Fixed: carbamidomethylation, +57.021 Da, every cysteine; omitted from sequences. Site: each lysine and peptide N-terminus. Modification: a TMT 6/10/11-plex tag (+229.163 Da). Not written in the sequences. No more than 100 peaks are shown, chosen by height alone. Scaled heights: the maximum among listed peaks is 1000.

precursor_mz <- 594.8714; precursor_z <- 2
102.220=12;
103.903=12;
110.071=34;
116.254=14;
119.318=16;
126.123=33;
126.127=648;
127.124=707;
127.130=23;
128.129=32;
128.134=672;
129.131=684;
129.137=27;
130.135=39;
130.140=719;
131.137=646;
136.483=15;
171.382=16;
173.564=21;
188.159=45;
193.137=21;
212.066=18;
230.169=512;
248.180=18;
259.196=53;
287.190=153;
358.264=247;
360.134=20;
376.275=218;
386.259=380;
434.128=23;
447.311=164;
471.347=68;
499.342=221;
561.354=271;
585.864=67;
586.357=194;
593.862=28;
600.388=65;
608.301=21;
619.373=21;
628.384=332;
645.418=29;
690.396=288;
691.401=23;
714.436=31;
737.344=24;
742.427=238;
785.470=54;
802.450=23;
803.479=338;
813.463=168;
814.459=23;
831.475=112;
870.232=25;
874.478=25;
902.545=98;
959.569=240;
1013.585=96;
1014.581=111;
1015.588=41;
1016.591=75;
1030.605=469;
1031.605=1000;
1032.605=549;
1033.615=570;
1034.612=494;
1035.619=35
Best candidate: GVIENAK (0.99)
Modifications: only the fixed ones; Elemental formula: C47[13C]8H95N11[15N]2O15; Mass error: +0.2 ppm; Bonds covered: 6 of 6; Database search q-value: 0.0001; From protein: MICOS complex subunit MIC60 (IMMT, A0ABI7VZU1); Protein positions: 306-312; Observed mass: 1187.728 Da
Peak identities: 130.14 = tag reporter | 127.12 = tag reporter | 129.13 = tag reporter | 128.13 = tag reporter | 126.13 = tag reporter | 131.14 = tag reporter | 230.17 = whole tag | 386.26 = b2 | 803.48 = y5 | 628.38 = b4 | 690.40 = y4 | 561.35 = y3 | 358.26 = a2 | 742.43 = b5 | 499.34 = b3 | 376.28 = y1 | 586.36 = parent-NH3^2+ | 813.46 = b6 | 447.31 = y2 | 287.19 = b1 | 902.55 = y6 | 471.35 = a3 | 585.86 = parent-H2O^2+ | 600.39 = a4 | 785.47 = y5-H2O | 259.20 = a1 | 130.14 = tag reporter | 126.12 = tag reporter | 128.13 = tag reporter | 714.44 = a5 | 129.14 = tag reporter | 691.40 = y4 iso1 | 127.13 = tag reporter

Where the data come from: organism=Felis catus. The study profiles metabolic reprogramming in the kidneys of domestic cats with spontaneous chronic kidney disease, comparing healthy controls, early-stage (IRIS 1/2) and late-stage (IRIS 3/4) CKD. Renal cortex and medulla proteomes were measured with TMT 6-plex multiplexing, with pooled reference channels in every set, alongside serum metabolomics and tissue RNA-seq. Sample conditions: material: kidney cortex. Digestion: trypsin. Instrument for these spectra: Orbitrap Fusion Lumos.